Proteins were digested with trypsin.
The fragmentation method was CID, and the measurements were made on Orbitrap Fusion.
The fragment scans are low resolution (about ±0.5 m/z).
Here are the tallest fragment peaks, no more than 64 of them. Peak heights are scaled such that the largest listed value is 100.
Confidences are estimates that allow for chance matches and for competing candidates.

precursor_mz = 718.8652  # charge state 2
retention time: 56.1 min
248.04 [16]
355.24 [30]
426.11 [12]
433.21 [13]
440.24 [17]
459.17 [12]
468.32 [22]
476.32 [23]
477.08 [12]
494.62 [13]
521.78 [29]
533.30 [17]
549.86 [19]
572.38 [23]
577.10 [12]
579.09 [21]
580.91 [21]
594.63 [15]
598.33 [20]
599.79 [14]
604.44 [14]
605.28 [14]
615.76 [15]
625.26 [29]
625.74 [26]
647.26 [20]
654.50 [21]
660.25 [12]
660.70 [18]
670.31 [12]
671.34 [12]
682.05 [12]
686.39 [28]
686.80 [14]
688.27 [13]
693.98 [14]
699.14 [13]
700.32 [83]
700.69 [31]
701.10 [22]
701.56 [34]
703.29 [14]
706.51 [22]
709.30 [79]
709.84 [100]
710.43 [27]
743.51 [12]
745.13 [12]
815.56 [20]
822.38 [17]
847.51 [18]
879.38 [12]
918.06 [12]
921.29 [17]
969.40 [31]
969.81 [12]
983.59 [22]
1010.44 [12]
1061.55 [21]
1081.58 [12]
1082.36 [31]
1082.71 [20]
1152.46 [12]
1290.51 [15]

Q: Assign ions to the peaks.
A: 248.04 [y2+ +TK] | 822.38 [y8+] | 969.40 [y9+ +M(ox)] | 1082.36 [y10+ +L] | 355.24 [b4+] | 468.32 [b5+ +L] | 1061.55 [b10+] | 440.24 [a5+] | 598.33 [y11++ or b6-NH3+] | 709.84 [prec-H2O++]

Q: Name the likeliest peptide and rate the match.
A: GAIILM(ox)DTETGATK (high, 99%)